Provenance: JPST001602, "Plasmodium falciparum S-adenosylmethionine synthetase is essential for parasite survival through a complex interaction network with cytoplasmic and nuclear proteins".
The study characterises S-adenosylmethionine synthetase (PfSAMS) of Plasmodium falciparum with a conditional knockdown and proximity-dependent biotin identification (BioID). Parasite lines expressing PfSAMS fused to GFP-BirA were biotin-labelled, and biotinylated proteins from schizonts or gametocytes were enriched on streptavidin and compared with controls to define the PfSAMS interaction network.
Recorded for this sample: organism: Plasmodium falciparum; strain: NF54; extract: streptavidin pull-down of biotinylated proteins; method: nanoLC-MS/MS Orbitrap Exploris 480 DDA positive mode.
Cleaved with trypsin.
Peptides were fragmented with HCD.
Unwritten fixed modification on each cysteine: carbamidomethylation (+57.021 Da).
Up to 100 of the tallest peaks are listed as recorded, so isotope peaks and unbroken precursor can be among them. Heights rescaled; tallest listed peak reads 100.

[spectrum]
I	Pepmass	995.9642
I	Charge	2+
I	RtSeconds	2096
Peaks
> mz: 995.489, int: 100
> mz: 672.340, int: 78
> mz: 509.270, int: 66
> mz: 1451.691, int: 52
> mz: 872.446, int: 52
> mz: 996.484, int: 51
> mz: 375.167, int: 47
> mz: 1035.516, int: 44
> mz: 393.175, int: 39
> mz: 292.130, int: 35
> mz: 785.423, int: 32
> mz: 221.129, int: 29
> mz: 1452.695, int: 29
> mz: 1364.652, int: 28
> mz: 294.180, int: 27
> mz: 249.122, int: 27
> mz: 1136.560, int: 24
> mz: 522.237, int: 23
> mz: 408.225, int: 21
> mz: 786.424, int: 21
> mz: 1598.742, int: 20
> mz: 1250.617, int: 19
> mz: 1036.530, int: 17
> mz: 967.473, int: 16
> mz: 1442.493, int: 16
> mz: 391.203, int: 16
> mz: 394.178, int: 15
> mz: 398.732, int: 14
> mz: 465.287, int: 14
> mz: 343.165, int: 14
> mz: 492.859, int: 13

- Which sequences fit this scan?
  SGFTFSNNTYSIYTNFK - 99%

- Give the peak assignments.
  221.129 -> int(FT-CO) | 249.122 -> int(FT) | 292.130 -> b(3) | 294.180 -> y(2) | 375.167 -> b(4)-H2O | 391.203 -> y(3)-NH3 | 393.175 -> b(4) | 394.178 -> b(4) isotope | 408.225 -> y(3) | 509.270 -> y(4) | 522.237 -> b(5)-H2O | 672.340 -> y(5) | 785.423 -> y(6) | 786.424 -> y(6) isotope | 872.446 -> y(7) | 1035.516 -> y(8) | 1136.560 -> y(9) | 1250.617 -> y(10) | 1364.652 -> y(11) | 1451.691 -> y(12) | 1452.695 -> y(12) isotope | 1598.742 -> y(13)